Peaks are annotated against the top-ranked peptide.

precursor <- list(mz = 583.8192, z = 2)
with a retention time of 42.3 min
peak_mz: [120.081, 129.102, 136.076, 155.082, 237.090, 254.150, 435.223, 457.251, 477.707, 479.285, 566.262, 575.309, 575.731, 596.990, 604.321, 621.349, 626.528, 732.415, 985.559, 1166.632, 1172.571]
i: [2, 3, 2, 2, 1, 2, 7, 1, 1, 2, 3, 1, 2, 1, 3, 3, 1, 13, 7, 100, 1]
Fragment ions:
435.223	y4
457.251	b4
604.321	b5
732.415	b6
985.559	b9
575.309	parent-NH3++
1166.632	parent
254.150	int(PGV)
120.081	imm(F)
136.076	imm(Y)
Sequence: RVSNFKPGVY
Assignment confidence: strong, 90%
Modifications: none
Formula: C54H83N15O14
Monoisotopic mass: 1165.6244 Da
Precursor error: -0.5 ppm
Share of listed intensity explained: 87%
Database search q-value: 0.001
Source protein: Transcription elongation factor SPT4 (SUPT4H1, P63272)
Taxon: Homo sapiens
Neutral mass: 1165.624 Da
Order not fixed by the main ion series: R1-N4, P7-V9

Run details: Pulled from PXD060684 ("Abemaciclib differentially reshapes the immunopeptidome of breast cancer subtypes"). The origin of the sample is Homo sapiens. Sample conditions: strain: CAMA-1; material: cell line; health: breast adenocarcinoma (HR+); treatment: abemaciclib. Data were acquired on peptides that had not been treated with a protease. Spectra were acquired on LTQ FT.